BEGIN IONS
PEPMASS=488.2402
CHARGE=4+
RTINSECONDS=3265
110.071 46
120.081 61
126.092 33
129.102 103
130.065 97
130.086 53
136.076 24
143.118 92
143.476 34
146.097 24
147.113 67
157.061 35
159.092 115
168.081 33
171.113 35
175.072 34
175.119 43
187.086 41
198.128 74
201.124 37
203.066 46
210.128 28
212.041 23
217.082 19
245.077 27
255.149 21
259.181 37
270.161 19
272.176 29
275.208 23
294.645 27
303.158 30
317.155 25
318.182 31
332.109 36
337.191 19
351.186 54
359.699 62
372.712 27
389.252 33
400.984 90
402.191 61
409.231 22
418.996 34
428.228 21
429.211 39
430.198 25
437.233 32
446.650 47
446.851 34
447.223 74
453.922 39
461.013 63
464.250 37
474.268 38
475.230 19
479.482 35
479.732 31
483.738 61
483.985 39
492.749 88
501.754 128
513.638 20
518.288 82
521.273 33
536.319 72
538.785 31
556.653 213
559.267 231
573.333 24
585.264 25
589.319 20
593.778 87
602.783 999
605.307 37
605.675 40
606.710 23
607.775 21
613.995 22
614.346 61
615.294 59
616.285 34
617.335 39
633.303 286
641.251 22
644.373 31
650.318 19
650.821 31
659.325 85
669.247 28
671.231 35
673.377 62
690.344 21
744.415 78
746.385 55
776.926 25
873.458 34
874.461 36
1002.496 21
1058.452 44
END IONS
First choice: [Acetyl]-KFEWLSDEEAHFNKK
Reliability: high, 90%
Molecular formula: C90H128N22O27
Calculated mass: 1948.9319 Da
Precursor mass error: -0.1 ppm
Share of listed intensity explained: 63%
Bonds covered: 14 of 14
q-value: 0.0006
Protein's organism: Caenorhabditis elegans
Neutral mass: 1948.932 Da
Fragment assignments: 110.07 Imm-H | 120.08 Imm-F | 129.10 y1-H2O | 130.09 y1-NH3 | 143.12 a1 | 147.11 y1 | 159.09 Imm-W | 171.11 b1 | 175.07 int. SD-CO | 201.12 int. LS | 203.07 int. SD | 217.08 int. DE-CO | 245.08 int. DE | 275.21 y2 | 317.16 b4++ | 318.18 b2 | 332.11 int. SDE | 337.19 y5++ | 372.71 y6++ | 389.25 y3 | 402.19 y10+++ | 428.23 y7-H2O++ | 429.21 b3-H2O | 430.20 b3-NH3 | 437.23 y7++ | 447.22 b3 | 483.74 precursor-H2O++++ | 483.99 precursor-NH3++++ | 492.75 y8-H2O++ | 501.75 y8++ | 536.32 y4 | 559.27 y9++ | 593.78 y10-H2O++ | 602.78 y10++ | 605.31 a4 | 615.29 b4-H2O | 633.30 b4 | 650.32 y11-H2O++ | 659.33 y11++ | 673.38 y5 | 744.42 y6 | 746.39 b5 | 873.46 y7 | 874.46 y7 iso1 | 1002.50 y8

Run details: Sampled organism(s): Caenorhabditis elegans. Sample details: treatment: BS3 cross-linking; dose: 0.5 mM BS3; extract: in-gel trypsin digest of cross-linked bands. Digestion of the proteins employed trypsin. Data acquired on Orbitrap Ascend.